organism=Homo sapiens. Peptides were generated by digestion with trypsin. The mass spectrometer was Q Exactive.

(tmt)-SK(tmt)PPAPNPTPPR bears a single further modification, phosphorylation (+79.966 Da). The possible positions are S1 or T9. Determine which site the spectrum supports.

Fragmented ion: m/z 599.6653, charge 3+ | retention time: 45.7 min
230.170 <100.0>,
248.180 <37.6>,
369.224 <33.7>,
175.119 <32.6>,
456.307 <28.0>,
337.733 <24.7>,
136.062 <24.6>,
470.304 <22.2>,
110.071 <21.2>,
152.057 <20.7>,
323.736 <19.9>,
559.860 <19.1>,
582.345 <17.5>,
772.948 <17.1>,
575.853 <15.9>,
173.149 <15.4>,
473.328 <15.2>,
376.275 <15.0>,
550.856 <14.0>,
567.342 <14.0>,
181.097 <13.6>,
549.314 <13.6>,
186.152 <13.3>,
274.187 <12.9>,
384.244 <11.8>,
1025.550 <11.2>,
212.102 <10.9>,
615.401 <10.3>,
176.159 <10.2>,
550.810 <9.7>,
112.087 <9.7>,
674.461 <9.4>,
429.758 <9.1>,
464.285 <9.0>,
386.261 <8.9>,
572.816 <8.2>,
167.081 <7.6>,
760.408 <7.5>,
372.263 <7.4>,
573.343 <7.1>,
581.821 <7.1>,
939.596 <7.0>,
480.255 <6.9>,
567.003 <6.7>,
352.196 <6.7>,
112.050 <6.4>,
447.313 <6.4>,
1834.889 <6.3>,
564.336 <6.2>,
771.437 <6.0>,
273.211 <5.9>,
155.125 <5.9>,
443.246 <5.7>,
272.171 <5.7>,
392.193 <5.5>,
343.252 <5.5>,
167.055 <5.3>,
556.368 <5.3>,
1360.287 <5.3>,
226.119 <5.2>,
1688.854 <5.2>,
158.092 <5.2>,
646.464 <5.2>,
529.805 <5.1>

Modification at T9 explains b2²⁺ at 337.733, b5²⁺ at 470.304 and b7²⁺ at 575.853; modification at S1 does not. Modified at T9: (tmt)-SK(tmt)PPAPNPT(ph)PPR.

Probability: 99%
Peak annotations: y1 (175.12), y2 (272.17), y3 (369.22), b2 (674.46), b2²⁺ (337.73), b3²⁺ (386.26), b5 (939.60), b5²⁺ (470.30), b7²⁺ (575.85), y1-NH3 (158.09), y3-NH3 (352.20), y5-H3PO4 (549.31), y7-H3PO4 (760.41), y10-H3PO4 (1025.55), b7-NH3²⁺ (567.34), a2 (646.46), precursor-H3PO4³⁺ (567.00), imm R-NH3 (112.09), whole tag (230.17)